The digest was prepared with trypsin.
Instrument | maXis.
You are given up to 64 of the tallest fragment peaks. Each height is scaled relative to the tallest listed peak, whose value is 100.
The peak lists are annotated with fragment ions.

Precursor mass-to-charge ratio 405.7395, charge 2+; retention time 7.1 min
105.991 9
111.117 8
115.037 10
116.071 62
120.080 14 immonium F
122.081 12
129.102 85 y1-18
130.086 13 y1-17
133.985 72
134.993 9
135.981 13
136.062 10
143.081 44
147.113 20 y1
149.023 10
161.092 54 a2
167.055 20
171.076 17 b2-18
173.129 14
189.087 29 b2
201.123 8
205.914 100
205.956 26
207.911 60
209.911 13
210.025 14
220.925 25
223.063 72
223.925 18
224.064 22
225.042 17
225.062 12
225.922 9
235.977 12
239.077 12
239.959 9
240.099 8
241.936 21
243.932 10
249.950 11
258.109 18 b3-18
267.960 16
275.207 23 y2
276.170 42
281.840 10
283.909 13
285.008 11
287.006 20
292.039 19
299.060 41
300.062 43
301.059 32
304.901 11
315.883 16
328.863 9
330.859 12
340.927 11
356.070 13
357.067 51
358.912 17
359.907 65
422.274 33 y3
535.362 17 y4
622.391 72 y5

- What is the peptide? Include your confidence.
  STSIFKK
Probability correct: 99%
Alternatives: none found

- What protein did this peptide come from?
  A-kinase anchoring protein 4 (AKAP4, A0AAA9TLT7), residues 705 to 711 (shared; other genes: 1).